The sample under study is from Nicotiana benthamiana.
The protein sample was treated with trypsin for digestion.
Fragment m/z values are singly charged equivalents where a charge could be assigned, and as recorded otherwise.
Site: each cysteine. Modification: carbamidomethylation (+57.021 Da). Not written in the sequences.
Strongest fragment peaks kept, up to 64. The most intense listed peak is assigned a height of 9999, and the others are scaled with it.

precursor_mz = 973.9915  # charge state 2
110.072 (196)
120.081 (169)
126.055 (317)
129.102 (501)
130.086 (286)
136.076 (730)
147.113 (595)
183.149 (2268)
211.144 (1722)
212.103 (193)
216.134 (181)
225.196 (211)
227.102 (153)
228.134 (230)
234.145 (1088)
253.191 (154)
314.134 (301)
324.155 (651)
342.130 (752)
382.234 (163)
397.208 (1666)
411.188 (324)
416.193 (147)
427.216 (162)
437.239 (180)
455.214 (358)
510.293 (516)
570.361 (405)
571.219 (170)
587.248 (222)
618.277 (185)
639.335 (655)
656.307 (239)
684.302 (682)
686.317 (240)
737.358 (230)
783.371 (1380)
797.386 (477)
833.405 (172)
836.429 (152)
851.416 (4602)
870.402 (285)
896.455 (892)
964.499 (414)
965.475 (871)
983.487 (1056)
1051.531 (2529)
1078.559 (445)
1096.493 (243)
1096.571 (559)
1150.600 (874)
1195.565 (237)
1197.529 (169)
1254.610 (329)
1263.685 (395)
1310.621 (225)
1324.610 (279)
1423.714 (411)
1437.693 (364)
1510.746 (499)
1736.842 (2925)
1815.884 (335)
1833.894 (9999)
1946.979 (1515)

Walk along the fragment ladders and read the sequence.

Since the precursor at m/z 973.9915 has charge 2+, its neutral mass is 1945.968 Da.

The y ladder begins at 19.018 (water plus a proton) and is read from the C-terminus:
y1 147.113: +128.095 = K
y2 234.145: +87.032 = S
y3 397.208: +163.063 = Y
y4 510.293: +113.085 = L/I
y5 639.335: +129.042 = E
y7 851.416: +212.081 = tentatively D + P, order unknown
y8 964.499: +113.083 = L/I
y9 1051.531: +87.032 = S
y10 1150.600: +99.069 = V
y11 1263.685: +113.085 = L/I
y12 1423.714: +160.029 = C(+57.02)
y13 1510.746: +87.032 = S
y15 1736.842: +226.096 = tentatively E + P, order unknown
y16 1833.894: +97.052 = P
Spacing between the final y ion and MH+: 113.08 = L/I

We read the b series from the N-terminus, starting from a proton (1.007):
b2 211.144: +210.137 = tentatively L/I + P, order unknown
b4 437.239: +226.095 = tentatively E + P, order unknown
b6 684.302: +247.063 = tentatively C(+57.02) + S, order unknown
b7 797.386: +113.084 = L/I
b8 896.455: +99.069 = V
b9 983.487: +87.032 = S
b10 1096.571: +113.084 = L/I
b ion 1437.693: +341.122 = an unread stretch

These steps get as far as LP[226.095 Da]SCLVSL[212.081 Da]ELYSK, leaving the gaps open. L = Leu or Ile.

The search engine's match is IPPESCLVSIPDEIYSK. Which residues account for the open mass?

226.095: PE, 226.095 by calculation
212.081: PD, 212.080 by calculation
The peptide's calculated mass is 1945.971 Da.

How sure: 0.99
Peak identities:
- 129.102: y(1)-H2O
- 130.086: y(1)-NH3
- 136.076: Y immonium
- 147.113: y(1)
- 183.149: a(2)
- 211.144: b(2)
- 216.134: y(2)-H2O
- 227.102: PE internal
- 234.145: y(2)
- 314.134: PES internal
- 324.155: PPE internal
- 342.130: PDE internal
- 397.208: y(3)
- 411.188: PPES internal
- 437.239: b(4)
- 455.214: IPDE internal
- 510.293: y(4)
- 571.219: PPESC internal
- 587.248: PESCL internal
- 618.277: PDEIY internal
- 639.335: y(5)
- 656.307: a(6)
- 684.302: b(6)
- 686.317: PESCLV internal
- 797.386: b(7)
- 833.405: y(7)-H2O
- 851.416: y(7)
- 896.455: b(8)
- 964.499: y(8)
- 965.475: precursor-NH3 2+
- 983.487: b(9)
- 1051.531: y(9)
- 1078.559: b(10)-H2O
- 1096.571: b(10)
- 1150.600: y(10)
- 1263.685: y(11)
- 1423.714: y(12)
- 1437.693: b(13)
- 1510.746: y(13)
- 1736.842: y(15)
- 1815.884: y(16)-H2O
- 1833.894: y(16)
- 1946.979: precursor